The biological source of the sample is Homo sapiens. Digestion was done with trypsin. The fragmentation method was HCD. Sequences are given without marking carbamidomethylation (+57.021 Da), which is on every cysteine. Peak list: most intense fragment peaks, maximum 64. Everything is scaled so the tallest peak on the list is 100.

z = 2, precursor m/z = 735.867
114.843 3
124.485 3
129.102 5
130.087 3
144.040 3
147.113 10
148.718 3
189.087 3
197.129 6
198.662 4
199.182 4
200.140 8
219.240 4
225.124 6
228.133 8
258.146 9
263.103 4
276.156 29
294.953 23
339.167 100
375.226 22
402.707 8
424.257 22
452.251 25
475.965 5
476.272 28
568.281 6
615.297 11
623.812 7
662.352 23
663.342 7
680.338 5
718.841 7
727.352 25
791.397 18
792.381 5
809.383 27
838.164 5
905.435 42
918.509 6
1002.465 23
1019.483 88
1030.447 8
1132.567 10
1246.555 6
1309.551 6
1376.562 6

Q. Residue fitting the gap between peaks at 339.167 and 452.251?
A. Peak-to-peak difference 113.084; matches leucine or isoleucine (L/I), residue mass 113.084.

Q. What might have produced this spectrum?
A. (-17.03)-QINLNNEWTVEK
ID confidence: 99%

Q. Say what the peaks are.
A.
y1-H2O: 129.102
y1-NH3: 130.087
y1: 147.113
a2: 197.129
int IN-CO: 200.140
b2: 225.124
int IN: 228.133
y2-H2O: 258.146
y2: 276.156
b3: 339.167
y3: 375.226
a4: 424.257
b4: 452.251
y4: 476.272
y10-NH3++: 615.297
y10++: 623.812
y5: 662.352
b6: 680.338
prec-NH3++: 727.352
y6: 791.397
b7: 809.383
y7: 905.435
y8-NH3: 1002.465
y8: 1019.483
y9: 1132.567

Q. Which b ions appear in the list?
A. b2, b3, b4, b6 and b7.

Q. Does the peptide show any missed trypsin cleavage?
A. There are none.

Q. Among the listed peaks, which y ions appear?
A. y1, y2, y3, y4, y5, y6, y7, y8, y9 and y10.

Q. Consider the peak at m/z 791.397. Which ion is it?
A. m/z: 791.397 | Ion: y6 | Description: the last 6 residues (EWTVEK), charge 1+